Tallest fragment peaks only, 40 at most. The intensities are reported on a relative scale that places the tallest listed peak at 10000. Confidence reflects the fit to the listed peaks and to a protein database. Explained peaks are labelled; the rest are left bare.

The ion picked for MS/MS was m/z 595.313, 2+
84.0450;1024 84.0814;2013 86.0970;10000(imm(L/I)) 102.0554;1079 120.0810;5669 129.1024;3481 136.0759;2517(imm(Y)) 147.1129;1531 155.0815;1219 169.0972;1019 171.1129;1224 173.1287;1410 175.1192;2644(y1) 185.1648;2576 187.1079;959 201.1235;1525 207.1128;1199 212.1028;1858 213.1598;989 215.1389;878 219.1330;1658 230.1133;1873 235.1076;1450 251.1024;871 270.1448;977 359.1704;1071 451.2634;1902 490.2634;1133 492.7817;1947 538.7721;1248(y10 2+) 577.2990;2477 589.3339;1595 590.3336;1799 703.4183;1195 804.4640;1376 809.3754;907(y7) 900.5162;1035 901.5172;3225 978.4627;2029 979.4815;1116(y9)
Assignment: IPGLGSYPQ(+0.98)TR
Estimated probability: 0.60
Not ruled out: none
Neutral mass: 1188.611 Da

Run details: The protease here was trypsin. The instrument in this experiment was Q Exactive Plus; ions were fragmented by HCD.